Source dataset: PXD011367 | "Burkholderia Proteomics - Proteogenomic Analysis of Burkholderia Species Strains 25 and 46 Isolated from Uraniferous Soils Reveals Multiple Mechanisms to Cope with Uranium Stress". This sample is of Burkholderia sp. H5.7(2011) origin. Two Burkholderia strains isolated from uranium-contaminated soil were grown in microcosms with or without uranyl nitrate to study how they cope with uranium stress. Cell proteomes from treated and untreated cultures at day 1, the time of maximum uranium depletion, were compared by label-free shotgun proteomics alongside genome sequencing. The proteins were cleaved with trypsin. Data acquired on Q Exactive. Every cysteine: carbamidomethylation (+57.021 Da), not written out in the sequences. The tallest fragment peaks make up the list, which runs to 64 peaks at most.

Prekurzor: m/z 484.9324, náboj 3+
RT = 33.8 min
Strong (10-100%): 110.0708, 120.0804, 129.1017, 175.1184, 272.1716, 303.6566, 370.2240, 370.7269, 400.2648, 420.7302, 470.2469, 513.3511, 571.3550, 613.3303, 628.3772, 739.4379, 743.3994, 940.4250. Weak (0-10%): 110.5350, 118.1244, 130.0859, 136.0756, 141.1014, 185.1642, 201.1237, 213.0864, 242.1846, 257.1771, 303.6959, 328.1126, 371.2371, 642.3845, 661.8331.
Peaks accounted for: y1 +R (175.1184); y2 +P (272.1716); y3 +K (400.2648); y4 +L (513.3511); y4^2 (257.1771); y5 +D (628.3772); y6 +D (743.3994); y7^2 +P (420.7302); b5 (613.3303); b8 +PDD (940.4250); y11-17^2 (661.8331); internal DP (213.0864); internal LK (242.1846); internal DPD (328.1126)
Assignment: LRDIDPDDLKPR
Confidence: near certain, 99%
Chemical formula: C62H105N19O21; Monoisotopic mass: 1451.7732 Da; Precursor error: +1.5 ppm; Explained intensity: 56%; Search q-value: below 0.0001; Neutral mass: 1451.775 Da